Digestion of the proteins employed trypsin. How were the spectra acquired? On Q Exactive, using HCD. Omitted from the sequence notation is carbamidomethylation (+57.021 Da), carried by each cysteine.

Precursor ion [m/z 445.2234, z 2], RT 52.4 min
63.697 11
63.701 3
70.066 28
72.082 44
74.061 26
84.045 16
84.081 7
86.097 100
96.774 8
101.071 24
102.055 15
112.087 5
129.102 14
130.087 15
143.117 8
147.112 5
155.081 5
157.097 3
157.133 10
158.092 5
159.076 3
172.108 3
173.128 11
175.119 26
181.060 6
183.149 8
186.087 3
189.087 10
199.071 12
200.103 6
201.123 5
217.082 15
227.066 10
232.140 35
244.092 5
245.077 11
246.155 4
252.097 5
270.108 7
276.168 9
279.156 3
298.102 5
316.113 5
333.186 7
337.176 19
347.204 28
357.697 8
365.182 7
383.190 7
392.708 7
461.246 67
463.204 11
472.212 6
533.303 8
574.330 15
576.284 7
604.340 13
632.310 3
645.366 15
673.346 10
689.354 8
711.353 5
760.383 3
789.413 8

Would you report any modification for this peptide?
No.

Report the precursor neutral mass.
888.432 Da, where the mass equals 2 times (m/z − 1.00728).

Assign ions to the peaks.
175.119 y(1) +R, 276.168 y(2) +T, 347.204 y(3) +A, 461.246 y(4) +N, 574.330 y(5) +L, 645.366 y(6) +A, 245.077 b(2) +ED, 316.113 b(3) +A, 158.092 y(1)-NH3, 279.156 y(5)-NH3²⁺, 227.066 b(2)-H2O, 298.102 b(3)-H2O, 102.055 a(1), 217.082 a(2), 186.087 int(NA), 74.061 immonium T, 84.045 immonium E-H2O, 86.097 immonium L/I, 112.087 immonium R-NH3

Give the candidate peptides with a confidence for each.
EDALNATR
Chance of being right: 0.99

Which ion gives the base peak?
m/z 86.097 is due to immonium L/I, that is, the immonium ion of leucine or isoleucine.

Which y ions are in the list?
y1, y2, y3, y4, y5 and y6.